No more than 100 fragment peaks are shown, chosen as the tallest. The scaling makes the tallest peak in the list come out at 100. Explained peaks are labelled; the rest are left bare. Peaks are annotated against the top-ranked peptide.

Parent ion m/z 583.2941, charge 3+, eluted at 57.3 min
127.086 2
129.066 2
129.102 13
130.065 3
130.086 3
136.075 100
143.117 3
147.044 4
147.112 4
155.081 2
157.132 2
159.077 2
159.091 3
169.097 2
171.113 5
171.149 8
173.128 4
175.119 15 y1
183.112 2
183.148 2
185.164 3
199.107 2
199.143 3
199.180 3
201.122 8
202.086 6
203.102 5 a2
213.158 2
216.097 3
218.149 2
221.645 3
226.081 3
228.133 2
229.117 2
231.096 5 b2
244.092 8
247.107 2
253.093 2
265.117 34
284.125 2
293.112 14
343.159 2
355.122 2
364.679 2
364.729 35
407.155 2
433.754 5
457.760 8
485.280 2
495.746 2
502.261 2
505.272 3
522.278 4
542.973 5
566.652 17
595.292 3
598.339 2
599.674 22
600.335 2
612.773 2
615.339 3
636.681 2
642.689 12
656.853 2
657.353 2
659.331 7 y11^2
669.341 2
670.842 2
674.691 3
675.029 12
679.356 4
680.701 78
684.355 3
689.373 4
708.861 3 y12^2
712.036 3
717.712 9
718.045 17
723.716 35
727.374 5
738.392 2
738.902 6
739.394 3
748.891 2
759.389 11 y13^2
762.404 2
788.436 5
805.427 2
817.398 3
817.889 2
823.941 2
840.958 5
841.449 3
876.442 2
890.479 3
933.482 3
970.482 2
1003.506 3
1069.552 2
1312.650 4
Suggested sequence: TETVQEACERELALR
Reliability: strong, 90%
Chemical formula: C71H122N22O27S; Explained intensity: 7%; Bonds covered: 4 of 14; Protein match: DNA fragmentation factor subunit alpha (DFFA, O00273); Order not fixed by the main ion series: T1-E2, Q5-L14

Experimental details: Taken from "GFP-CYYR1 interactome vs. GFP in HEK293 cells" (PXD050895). The material is from Homo sapiens. Recorded for this sample: strain: HEK293; material: cell lysate; extract: GFP-Trap affinity pull-down. Proteolysis: trypsin. The peptide ions were fragmented by HCD; the mass spectrometer was Q Exactive HF-X.